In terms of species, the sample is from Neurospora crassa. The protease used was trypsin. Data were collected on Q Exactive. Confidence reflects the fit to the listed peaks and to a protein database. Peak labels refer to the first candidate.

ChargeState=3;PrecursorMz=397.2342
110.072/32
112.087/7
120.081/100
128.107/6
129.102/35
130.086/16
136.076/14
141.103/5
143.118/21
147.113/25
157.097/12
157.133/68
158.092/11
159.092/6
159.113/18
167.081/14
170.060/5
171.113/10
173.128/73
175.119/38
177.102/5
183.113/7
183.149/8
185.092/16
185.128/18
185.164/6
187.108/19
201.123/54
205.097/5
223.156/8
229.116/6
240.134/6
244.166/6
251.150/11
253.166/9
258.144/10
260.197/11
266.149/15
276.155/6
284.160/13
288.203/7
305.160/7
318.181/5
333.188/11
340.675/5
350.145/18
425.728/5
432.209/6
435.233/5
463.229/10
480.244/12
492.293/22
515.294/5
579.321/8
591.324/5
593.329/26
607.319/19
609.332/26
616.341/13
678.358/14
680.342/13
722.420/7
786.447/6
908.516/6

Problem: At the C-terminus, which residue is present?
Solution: Lysine, K.

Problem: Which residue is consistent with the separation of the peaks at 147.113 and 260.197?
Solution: The step is 113.084; leucine or isoleucine (L/I) has residue mass 113.084 and matches it.

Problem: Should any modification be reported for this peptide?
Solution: Nope.

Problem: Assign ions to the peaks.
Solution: immonium H 110.07; y1-H2O 129.10; y1-NH3 130.09; y1 147.11; a2 157.13; b2 185.13; y2 260.20; PSV-H2O internal 266.15; PSV internal 284.16; PDH internal 350.15; LPDH internal 463.23; y5-H2O 591.32; y5 609.33; y6 722.42; y8 908.52

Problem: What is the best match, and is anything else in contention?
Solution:
1) ALPSVLPDHIK: 99%

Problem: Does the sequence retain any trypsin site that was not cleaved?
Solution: None present.

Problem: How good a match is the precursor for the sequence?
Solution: The deviation from the calculated m/z of 397.2362 is -4.9 ppm.

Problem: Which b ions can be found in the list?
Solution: b2.

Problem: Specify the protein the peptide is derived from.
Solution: Actin cytoskeleton-regulatory complex protein pan-1 (pan-1, Q7SAT8), residues 317 to 327.